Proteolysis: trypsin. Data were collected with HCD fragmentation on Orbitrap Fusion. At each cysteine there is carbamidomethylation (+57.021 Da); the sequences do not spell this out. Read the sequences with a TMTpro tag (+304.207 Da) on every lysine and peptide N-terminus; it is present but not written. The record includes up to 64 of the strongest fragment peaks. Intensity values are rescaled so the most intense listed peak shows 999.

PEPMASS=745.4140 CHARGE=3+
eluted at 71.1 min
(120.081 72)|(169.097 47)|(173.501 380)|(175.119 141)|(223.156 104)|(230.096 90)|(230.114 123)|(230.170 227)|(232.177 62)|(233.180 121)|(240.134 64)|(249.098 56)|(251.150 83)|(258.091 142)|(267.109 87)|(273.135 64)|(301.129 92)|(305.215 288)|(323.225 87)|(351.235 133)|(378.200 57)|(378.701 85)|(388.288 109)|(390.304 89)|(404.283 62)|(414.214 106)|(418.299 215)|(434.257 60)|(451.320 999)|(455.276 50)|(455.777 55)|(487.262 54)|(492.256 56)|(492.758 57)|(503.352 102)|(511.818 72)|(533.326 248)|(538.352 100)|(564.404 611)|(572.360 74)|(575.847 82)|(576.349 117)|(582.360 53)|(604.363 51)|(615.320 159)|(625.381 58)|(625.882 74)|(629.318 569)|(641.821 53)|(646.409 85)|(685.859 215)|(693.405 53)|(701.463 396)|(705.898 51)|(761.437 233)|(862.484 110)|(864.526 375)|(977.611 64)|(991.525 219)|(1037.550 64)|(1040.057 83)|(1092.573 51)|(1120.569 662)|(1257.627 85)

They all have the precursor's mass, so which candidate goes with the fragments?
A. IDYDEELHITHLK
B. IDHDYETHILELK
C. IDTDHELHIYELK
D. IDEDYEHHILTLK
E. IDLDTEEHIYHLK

Choice E (IDLDTEEHIYHLK). Matched fragment ions of the b and y series: 6 for A, 4 for B, 4 for C, 4 for D and 16 for E.

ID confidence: 0.99
What each peak is:
y1 451.320
y2 564.404
y3 701.463
y3++ 351.235
y4 864.526
y5 977.611
b1 418.299
b2 533.326
b3 646.409
b4 761.437
b5 862.484
b6 991.525
b7 1120.569
b8 1257.627
b8++ 629.318
b9++ 685.859
a1 390.304
a7 1092.573
int(HI-CO) 223.156
int(EH-H2O) 249.098
int(HI) 251.150
int(EH) 267.109
int(YH-CO) 273.135
int(YH) 301.129
int(HIY) 414.214
intact tag 305.215